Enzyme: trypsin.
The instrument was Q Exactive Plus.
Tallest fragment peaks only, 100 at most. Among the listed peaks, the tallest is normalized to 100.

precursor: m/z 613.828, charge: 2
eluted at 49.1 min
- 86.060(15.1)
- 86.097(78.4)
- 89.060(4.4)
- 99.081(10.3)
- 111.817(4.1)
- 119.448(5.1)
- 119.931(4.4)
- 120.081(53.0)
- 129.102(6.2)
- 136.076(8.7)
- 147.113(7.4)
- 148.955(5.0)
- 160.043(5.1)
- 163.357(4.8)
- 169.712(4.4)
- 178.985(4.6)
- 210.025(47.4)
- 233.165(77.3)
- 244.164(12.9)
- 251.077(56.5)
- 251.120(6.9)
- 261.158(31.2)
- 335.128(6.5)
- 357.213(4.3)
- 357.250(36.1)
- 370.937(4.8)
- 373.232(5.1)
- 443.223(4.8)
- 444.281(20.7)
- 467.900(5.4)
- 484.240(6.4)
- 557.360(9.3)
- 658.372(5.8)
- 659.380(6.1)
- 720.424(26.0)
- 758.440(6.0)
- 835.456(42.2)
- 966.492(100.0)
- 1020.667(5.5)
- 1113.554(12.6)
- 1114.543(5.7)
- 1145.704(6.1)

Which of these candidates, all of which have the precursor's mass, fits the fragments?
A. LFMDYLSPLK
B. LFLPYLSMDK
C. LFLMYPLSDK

The answer is A, LFMDYLSPLK.

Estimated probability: 0.99
Annotation: 86.097: imm L/I | 120.081: imm F | 129.102: y1-H2O | 136.076: imm Y | 147.113: y1 | 233.165: a2 | 261.158: b2 | 357.250: y3 | 444.281: y4 | 557.360: y5 | 720.424: y6 | 835.456: y7 | 966.492: y8 | 1113.554: y9